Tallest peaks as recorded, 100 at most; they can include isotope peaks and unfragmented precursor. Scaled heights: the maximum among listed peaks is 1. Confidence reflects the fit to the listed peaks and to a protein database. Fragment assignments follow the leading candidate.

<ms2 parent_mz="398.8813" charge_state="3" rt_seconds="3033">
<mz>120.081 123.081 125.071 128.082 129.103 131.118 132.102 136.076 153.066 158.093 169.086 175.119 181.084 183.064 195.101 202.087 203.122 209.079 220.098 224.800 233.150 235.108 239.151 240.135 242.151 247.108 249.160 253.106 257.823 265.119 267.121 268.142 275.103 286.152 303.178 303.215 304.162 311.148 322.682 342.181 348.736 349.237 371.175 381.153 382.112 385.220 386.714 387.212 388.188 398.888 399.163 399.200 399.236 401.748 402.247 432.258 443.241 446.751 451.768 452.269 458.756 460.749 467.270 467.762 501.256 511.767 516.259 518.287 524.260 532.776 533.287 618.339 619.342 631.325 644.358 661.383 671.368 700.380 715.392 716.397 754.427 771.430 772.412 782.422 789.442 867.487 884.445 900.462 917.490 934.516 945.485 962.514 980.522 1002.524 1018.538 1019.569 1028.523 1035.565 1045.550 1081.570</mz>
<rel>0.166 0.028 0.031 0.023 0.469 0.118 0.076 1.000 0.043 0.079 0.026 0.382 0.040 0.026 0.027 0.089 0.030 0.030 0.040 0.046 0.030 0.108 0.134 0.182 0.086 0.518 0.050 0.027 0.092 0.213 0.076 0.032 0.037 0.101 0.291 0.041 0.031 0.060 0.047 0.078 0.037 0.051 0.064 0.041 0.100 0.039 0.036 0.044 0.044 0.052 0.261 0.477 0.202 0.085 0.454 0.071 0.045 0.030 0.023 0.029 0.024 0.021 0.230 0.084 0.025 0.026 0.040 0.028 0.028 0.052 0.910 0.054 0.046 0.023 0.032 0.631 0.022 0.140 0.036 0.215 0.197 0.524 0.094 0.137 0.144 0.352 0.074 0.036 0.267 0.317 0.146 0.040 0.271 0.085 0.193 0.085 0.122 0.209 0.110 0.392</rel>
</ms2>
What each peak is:
* 136.076 = Imm-Y
* 533.287 = y4
* 661.383 = y5
* 402.247 = y3
* 175.119 = y1
* 303.178 = y2
* 265.119 = a2
* 789.442 = y6
* 286.152 = y2-NH3
* 772.412 = y6-NH3
* 158.093 = y1-NH3
* 322.682 = y5-NH3²⁺
* 388.188 = b3-H2O
* 516.259 = y4-NH3
* 385.220 = y3-NH3
* 275.103 = b2-H2O
* 386.714 = y6-NH3²⁺
* 644.358 = y5-NH3
* 451.768 = y7²⁺
Possible identities:
1. EYLQKMVQR (prob. 99%)
Explained intensity: 34%; Protein's organism: Homo sapiens; Residues whose order the peaks leave open: E1-Y2

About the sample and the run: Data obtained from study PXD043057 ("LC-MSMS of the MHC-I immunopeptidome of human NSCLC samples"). The biological material was derived from Homo sapiens. The sample: material: lung tumor tissue; clinical group: non-small cell lung carcinoma; extract: MHC class I immunoprecipitation (W6/32), eluted peptides. Note that the peptides were measured with no protease digestion. What were the spectra measured on? orbitrap.